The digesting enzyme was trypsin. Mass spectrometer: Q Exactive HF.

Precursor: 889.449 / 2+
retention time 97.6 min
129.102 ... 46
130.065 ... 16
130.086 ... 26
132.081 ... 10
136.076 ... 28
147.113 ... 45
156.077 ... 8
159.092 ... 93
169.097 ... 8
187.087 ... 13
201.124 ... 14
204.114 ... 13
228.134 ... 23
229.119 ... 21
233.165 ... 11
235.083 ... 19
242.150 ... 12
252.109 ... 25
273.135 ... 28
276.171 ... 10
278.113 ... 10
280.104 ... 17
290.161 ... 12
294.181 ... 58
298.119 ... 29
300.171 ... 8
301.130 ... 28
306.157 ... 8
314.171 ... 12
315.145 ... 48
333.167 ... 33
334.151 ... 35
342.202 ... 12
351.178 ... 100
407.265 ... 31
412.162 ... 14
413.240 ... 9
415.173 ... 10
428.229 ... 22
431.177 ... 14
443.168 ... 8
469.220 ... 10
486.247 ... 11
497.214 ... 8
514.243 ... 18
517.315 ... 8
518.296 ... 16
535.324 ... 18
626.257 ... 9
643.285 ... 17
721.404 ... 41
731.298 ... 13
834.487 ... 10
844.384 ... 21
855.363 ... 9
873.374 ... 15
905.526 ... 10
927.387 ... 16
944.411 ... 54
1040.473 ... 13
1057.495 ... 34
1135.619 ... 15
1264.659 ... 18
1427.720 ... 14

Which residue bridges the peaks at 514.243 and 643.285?
For a gap of 129.042, the match is glutamate (E), with residue mass 129.043.

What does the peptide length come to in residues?
A total of 14 residues.

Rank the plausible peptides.
VNHYETEAIWQLFK, secure, 99%

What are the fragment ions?
351.178  b3
159.092  imm(W)
294.181  y2
944.411  b8
315.145  int(WQ)
129.102  y1-H2O
147.113  y1
721.404  y5
334.151  b3-NH3
1057.495  b9
333.167  b3-H2O
407.265  y3
136.076  imm(Y)
301.130  int(HY)
273.135  int(HY-CO)
130.086  y1-NH3
252.109  int(NH)
428.229  int(IWQ)
535.324  y4
1264.659  y10
514.243  b4
643.285  b5
927.387  b8-NH3
518.296  y4-NH3
1135.619  y9
873.374  b7
1427.720  y11
431.177  int(ETEA)
1040.473  b9-NH3
314.171  int(EAI)
242.150  int(QL)
486.247  a4
905.526  y7
276.171  y2-H2O
834.487  y6
415.173  int(NHY)
855.363  b7-H2O
626.257  b5-NH3
497.214  b4-NH3
517.315  y4-H2O
300.171  int(IW)

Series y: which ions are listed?
y1, y2, y3, y4, y5, y6, y7, y9, y10 and y11.